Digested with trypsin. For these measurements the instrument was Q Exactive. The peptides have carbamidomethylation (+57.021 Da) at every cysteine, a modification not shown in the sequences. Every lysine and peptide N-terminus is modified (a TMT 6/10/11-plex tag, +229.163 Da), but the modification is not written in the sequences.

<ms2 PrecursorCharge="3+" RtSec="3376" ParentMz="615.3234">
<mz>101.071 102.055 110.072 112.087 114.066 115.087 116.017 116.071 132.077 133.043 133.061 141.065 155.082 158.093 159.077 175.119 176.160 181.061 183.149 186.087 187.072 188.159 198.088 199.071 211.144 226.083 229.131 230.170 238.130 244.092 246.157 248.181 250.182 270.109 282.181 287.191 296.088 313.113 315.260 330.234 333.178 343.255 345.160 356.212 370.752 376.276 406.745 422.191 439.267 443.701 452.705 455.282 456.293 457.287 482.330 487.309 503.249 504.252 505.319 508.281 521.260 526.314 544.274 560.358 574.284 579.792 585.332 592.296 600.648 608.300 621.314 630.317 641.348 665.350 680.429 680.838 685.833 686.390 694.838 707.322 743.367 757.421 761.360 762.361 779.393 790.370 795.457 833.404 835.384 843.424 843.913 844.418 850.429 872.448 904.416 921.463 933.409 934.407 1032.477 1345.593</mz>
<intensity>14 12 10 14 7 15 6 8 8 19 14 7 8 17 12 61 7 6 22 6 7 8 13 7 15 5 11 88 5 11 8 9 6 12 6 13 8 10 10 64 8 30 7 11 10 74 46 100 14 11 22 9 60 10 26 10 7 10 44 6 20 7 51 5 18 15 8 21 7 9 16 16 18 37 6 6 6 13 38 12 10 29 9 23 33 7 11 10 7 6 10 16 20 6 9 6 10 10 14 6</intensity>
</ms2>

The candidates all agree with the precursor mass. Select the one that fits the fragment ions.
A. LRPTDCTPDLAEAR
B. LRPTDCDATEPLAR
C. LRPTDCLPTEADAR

Pick B, LRPTDCDATEPLAR. Count of matched b and y ions: 8 for A, 16 for B and 8 for C.

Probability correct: 99%
Fragment ions:
102.055 → Imm-E
112.087 → Imm-R-NH3
133.043 → Imm-C(cam)
158.093 → y1-NH3
175.119 → y1
229.131 → y2-NH3
230.170 → intact tag
246.157 → y2
250.182 → b2(2+)
282.181 → PLA internal
315.260 → a1
343.255 → b1
406.745 → b5(2+)
439.267 → y4-NH3
456.293 → y4
482.330 → b2-NH3
544.274 → b7(2+)
579.792 → b8(2+)
585.332 → y5
621.314 → b9-H2O(2+)
630.317 → b9(2+)
680.429 → b4-NH3
685.833 → b10-H2O(2+)
686.390 → y6
694.838 → b10(2+)
743.367 → b11(2+)
757.421 → y7
795.457 → b5-NH3
872.448 → y8
1032.477 → y9